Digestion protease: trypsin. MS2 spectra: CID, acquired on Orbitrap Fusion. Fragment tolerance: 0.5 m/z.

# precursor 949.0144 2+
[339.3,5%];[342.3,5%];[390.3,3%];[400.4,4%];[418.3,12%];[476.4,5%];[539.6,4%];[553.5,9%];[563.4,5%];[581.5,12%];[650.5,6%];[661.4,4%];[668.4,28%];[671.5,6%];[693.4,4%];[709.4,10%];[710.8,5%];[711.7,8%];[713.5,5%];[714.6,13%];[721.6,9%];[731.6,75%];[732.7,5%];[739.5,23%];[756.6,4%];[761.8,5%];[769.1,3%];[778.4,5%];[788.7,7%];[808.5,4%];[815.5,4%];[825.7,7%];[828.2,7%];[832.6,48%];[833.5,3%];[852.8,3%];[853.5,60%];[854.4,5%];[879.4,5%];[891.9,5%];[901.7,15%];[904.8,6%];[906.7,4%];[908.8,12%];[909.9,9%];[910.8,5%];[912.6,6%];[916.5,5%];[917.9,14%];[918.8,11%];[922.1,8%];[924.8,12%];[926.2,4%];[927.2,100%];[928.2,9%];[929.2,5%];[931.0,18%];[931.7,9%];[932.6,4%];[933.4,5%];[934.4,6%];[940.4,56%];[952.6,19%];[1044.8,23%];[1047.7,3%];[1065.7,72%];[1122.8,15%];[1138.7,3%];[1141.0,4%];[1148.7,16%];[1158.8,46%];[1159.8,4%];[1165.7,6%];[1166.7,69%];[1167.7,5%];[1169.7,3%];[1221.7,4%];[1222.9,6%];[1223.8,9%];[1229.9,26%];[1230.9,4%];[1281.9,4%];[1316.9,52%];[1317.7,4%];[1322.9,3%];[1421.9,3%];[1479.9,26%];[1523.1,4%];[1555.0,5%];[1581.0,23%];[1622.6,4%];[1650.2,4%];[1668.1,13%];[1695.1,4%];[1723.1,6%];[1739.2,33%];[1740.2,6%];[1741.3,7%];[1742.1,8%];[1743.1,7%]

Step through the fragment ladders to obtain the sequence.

Given a precursor m/z of 949.0144 and a charge of 2+, the neutral mass equals 1896.014 Da.

Starting from water plus a proton (19.018), the y series reads from the C-terminus:
y? 476.4: +457.4 = a gap of unknown composition
y? 731.6: +255.2 = possibly R + V (order not shown)
y? 832.6: +101.0 = T
y? 1044.8: +212.2 = possibly D + P, or L/I + V (order not shown)
y? 1158.8: +114.0 = N
y? 1229.9: +71.1 = A
y? 1316.9: +87.0 = S
y? 1479.9: +163.0 = Y
y? 1581.0: +101.1 = T
Step from the final y ion to the whole peptide (MH+): 316.0 = S with the terminal +229.16

b ladder (N-terminus first), start = proton (1.007):
b2 418.3: +417.3 = possibly G + M, or S + T, after taking off the terminal +229.16 (order not shown)
b3 581.5: +163.2 = Y
b4 668.4: +86.9 = S
b5 739.5: +71.1 = A
b6 853.5: +114.0 = N
b7 952.6: +99.1 = V
b8 1065.7: +113.1 = L/I
b9 1166.7: +101.0 = T
b? 1421.9: +255.2 = possibly R + V (order not shown)
b? 1723.1: +301.2 = possibly D + W (order not shown)
MH+ minus water minus the last b ion: 155.9 = R

From these steps alone: (+229.16)-STYSANVLT<gap 255.2><gap 301.2>R. L = Leu or Ile.

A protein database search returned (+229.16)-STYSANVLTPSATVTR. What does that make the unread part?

255.2: PSA, 255.122 by calculation
301.2: TVT, 301.164 by calculation
Calculated mass 1896.016 Da; observed 1896.014 Da.

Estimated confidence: confident, 99%
Peaks accounted for:
* 731.6 = y7
* 1065.7 = b8
* 1166.7 = b9
* 853.5 = b6
* 940.4 = p-18^2
* 1316.9 = y13
* 832.6 = y8
* 1158.8 = y11
* 668.4 = b4
* 1229.9 = y12
* 1479.9 = y14
* 1044.8 = y10
* 739.5 = b5
* 1581.0 = y15
* 952.6 = b7
* 1148.7 = b9-18
* 714.6 = y7-17
* 418.3 = b2
* 581.5 = b3
* 721.6 = b5-18
* 553.5 = a3
* 1723.1 = b15
* 854.4 = b6 isotope
* 476.4 = y4
* 732.7 = y7 isotope
* 713.5 = y7-18
* 1167.7 = b9 isotope
* 563.4 = b3-18
* 1230.9 = y12 isotope
* 815.5 = y8-17
* 1695.1 = a15
* 400.4 = b2-18
* 1159.8 = y11 isotope
* 1317.7 = y13 isotope
* 833.5 = y8 isotope
* 1322.9 = a11
* 1421.9 = b12
* 390.3 = a2
* 1047.7 = b8-18